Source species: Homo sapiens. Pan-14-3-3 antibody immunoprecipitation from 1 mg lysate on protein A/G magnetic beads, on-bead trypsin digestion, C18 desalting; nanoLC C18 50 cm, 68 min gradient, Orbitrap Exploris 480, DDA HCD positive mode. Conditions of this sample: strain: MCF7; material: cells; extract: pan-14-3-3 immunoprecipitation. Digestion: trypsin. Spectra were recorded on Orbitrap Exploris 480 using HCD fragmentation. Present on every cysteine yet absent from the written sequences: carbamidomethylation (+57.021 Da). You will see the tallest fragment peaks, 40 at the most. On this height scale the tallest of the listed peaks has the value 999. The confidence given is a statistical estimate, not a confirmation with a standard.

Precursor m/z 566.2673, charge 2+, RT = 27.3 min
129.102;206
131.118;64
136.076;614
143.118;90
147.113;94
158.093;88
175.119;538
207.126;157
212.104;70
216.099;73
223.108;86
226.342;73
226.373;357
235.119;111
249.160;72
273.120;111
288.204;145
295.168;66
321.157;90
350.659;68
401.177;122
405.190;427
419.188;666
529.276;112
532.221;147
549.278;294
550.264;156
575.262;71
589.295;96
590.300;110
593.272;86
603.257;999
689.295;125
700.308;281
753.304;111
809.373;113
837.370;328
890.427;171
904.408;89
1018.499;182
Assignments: {"136.076": "imm. Y", "207.126": "internal PH-CO", "235.119": "internal PH", "295.168": "y2", "350.659": "b6++", "401.177": "b3", "419.188": "b7++", "529.276": "y4", "532.221": "b4", "575.262": "a5", "603.257": "b5", "700.308": "b6", "809.373": "a7", "837.370": "b7"}
Putative peptide: REDMAPHIY 0.95
Mods: none
Elemental formula: C49H74N14O15S
Theoretical neutral mass: 1130.5179 Da
Precursor mass error: +1.9 ppm
Backbone bonds with an ion: 5 of 8
Neutral mass: 1130.520 Da
Peptide ends: one end was not made by the enzyme
Order not fixed by the main ion series: R1-D3, I8-Y9